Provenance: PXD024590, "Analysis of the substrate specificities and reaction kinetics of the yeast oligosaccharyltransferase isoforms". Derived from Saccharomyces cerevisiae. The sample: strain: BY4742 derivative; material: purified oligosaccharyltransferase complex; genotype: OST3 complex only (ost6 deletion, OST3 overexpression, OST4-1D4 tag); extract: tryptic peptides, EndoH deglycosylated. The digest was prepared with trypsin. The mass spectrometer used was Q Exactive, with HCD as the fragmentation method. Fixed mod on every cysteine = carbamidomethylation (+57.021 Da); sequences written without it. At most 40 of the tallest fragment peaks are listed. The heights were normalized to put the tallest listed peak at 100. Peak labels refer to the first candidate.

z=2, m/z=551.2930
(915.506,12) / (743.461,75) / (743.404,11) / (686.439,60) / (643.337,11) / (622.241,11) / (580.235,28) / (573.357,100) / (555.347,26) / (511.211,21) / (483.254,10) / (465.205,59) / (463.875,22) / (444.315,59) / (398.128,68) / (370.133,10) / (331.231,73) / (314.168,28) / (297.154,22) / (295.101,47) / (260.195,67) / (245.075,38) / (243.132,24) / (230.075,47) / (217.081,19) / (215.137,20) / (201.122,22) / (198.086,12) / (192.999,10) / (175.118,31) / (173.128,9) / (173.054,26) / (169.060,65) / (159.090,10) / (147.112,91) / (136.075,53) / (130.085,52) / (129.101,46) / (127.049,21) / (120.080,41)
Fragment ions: 129.10 is y1-H2O, 130.09 is y1-NH3, 147.11 is y1, 169.06 is b2-H2O, 173.05 is internal GN[Deamidated], 215.14 is internal LE-CO, 230.08 is internal GGN[Deamidated], 243.13 is internal LE, 260.20 is y2, 314.17 is internal ELA, 331.23 is y3, 398.13 is b5-H2O, 444.32 is y4, 511.21 is b6-H2O, 555.35 is y5-H2O, 573.36 is y5, 686.44 is y6, 743.46 is y7, 915.51 is y9
Top candidate: EGGN[Deamidated]GLELAIK (prob. 0.90)
Modified residues: deamidation on N4
Formula: C47H80N12O18
Theoretical neutral mass: 1100.5714 Da
Bond coverage: 8 of 10
Protein: Putative zinc metalloproteinase YIL108W (YIL108W, P40483)
Residues: 119-129
Taxon: Saccharomyces cerevisiae
Neutral mass: 1100.571 Da
Stretches of unproven order: E1-G2, G3-N4